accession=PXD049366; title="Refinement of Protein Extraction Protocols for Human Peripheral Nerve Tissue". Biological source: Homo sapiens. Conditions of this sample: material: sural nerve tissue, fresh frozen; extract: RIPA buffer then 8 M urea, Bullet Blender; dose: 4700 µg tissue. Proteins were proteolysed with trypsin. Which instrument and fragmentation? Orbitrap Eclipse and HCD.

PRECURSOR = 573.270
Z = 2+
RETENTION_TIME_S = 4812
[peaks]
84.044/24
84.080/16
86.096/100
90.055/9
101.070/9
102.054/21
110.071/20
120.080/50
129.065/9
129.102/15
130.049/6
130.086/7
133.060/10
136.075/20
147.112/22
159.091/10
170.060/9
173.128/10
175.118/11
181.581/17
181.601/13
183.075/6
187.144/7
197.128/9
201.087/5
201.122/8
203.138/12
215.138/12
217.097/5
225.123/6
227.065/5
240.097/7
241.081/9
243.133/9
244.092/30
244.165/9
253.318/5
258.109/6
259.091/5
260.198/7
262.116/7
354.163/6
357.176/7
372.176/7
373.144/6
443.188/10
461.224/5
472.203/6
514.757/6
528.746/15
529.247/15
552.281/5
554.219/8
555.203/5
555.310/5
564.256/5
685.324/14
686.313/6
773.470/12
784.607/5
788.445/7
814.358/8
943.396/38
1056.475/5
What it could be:
#1 GADQAELEEIA	0.99
PTMs: none
Chemical formula: C47H76N12O21
Bond coverage: 7 of 10
Source protein: Collagen alpha-3(VI) chain (COL6A3, P12111)
Protein positions: 586-596
Observed mass: 1144.525 Da
Cleavage: one end was not made by the enzyme
Assignments: 90.055 (y1+) | 203.138 (y2+) | 461.224 (y4+) | 129.065 (b2+) | 244.092 (b3+) | 443.188 (b5+) | 814.358 (b8+) | 943.396 (b9+) | 1056.475 (b10+) | 554.219 (b6-H2O+) | 555.203 (b6-NH3+) | 101.070 (a2+) | 564.256 (p-H2O++) | 354.163 (int ELE-H2O) | 372.176 (int ELE) | 84.044 (Imm-E-H2O) | 86.096 (Imm-L/I) | 102.054 (Imm-E)